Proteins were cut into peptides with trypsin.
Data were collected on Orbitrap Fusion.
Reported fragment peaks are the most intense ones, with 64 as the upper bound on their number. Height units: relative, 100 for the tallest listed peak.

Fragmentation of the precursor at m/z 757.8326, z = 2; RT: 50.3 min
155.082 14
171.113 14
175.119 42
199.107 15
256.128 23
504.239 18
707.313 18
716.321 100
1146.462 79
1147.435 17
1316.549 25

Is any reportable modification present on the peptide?
None.

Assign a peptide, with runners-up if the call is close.
1) TPGLGEEDPDAEER 99%

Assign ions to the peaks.
155.08 int PG
171.11 a2
175.12 y1
199.11 b2
256.13 b3
504.24 y4
707.31 y13++
716.32 y6
1146.46 y10
1316.55 y12

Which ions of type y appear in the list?
y1, y4, y6, y10, y12 and y13.

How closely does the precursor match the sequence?
From the calculated m/z, 757.8339, an error of -1.7 ppm follows.

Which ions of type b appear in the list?
b2 and b3.

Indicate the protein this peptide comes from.
Uncharacterized protein (CHLRE_12g522000v5, A0A2K3D457), residues 1526 to 1539.